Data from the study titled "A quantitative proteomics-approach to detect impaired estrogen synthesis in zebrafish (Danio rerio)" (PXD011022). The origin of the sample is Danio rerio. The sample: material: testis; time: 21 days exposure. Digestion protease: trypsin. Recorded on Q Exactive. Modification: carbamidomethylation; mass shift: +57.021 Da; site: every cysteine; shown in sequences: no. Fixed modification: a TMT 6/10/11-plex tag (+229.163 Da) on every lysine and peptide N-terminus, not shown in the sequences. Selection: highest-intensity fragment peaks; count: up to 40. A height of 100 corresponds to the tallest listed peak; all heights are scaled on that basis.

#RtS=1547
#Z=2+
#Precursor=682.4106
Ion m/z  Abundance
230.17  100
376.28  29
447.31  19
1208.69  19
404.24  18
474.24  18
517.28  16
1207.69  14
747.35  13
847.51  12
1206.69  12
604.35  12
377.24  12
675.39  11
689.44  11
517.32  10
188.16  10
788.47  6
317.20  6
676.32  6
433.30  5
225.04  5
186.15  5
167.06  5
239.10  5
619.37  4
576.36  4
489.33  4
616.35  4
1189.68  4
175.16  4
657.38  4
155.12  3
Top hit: SSISALEAK, probability 99%
Modifications: only the fixed ones
Chemical formula: C54[13C]8H108N12[15N]2O19
Calculated mass: 1362.8124 Da
Explained intensity: 60%
Bonds covered: 8 of 8
Order not fixed by the main ion series: none
Fragment ions: cleaved tag = 230.17; b1 = 317.20; y1 = 376.28; b2 = 404.24; y2 = 447.31; a3 = 489.33; b3 = 517.32; y3 = 576.36; b4 = 604.35; b5-H2O = 657.38; b5 = 675.39; y4 = 689.44; b6 = 788.47; y6 = 847.51